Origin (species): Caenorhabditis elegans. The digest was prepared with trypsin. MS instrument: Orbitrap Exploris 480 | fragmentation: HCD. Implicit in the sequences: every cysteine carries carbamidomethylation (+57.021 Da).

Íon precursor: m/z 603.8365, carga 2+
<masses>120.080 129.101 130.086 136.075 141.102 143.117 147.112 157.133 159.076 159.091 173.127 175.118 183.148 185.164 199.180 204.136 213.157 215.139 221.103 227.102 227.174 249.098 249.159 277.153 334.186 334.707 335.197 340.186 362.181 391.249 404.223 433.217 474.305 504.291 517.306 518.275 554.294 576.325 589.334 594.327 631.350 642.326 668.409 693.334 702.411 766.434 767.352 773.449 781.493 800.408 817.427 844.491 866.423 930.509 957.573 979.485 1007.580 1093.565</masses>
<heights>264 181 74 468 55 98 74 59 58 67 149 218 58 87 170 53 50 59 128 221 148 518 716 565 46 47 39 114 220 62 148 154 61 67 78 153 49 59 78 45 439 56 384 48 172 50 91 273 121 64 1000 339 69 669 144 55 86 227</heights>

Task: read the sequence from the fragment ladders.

The neutral mass of the precursor (m/z 603.8365, 2+) is 1205.658 Da.

From the C-terminus, the y series, with water plus one proton (19.018) as its origin:
y1 175.118: +156.100 = R
y3 404.223: +229.105 = a gap that could be Q + T
y4 517.306: +113.083 = L/I
y5 631.350: +114.044 = N
y6 817.427: +186.077 = W
y7 930.509: +113.082 = L/I
y8 1093.565: +163.056 = Y
From the final y ion to the whole peptide (MH+): 113.10 = L/I

So far the sequence reads LYLWNL[229.105]R, with masses in place of the unread parts. L stands for leucine or isoleucine, which have the same mass.

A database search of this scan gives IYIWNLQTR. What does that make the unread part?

QT weighs 229.106, for the gap of 229.105.
Calculated mass 1205.656 Da; observed 1205.658 Da.

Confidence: very strong
Fragment assignments: 136.075 (immonium Y) | 159.091 (immonium W) | 175.118 (y1) | 249.159 (a2) | 277.153 (b2) | 404.223 (y3) | 517.306 (y4) | 631.350 (y5) | 800.408 (y6-NH3) | 817.427 (y6) | 930.509 (y7) | 1093.565 (y8)